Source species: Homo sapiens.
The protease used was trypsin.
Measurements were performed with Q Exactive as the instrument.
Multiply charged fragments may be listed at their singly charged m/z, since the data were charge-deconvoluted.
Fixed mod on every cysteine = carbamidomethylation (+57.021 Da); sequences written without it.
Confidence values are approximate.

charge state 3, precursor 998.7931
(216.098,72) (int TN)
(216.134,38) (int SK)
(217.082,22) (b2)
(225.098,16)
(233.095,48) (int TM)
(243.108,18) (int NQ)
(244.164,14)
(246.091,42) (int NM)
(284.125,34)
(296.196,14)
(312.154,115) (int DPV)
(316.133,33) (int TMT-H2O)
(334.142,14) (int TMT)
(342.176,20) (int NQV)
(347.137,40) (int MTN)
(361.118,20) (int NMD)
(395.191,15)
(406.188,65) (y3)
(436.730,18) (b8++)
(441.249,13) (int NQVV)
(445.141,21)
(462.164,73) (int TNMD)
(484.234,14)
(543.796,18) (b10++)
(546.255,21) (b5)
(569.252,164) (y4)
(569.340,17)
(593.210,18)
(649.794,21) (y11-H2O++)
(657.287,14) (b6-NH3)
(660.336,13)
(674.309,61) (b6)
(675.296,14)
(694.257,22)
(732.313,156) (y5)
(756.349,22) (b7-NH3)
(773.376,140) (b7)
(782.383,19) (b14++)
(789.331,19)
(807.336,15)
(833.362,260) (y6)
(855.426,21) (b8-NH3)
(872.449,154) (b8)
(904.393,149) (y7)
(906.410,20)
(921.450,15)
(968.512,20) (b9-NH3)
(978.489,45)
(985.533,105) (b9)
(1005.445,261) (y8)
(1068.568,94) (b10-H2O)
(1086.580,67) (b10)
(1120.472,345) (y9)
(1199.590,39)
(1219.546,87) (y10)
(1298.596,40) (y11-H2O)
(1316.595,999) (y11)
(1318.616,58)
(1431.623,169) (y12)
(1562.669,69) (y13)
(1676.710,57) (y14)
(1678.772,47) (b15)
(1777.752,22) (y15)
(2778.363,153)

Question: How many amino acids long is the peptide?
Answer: Peptide length = 26 residues.

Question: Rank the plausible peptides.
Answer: DTSKNQVVLTMTNMDPVDTATYYCAR (0.99)

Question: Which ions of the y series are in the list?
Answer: y3, y4, y5, y6, y7, y8, y9, y10, y11, y12, y13, y14 and y15.

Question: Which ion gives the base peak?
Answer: m/z 1316.595 represents y11, namely the last 11 residues (PVDTATYYCAR), charge 1+.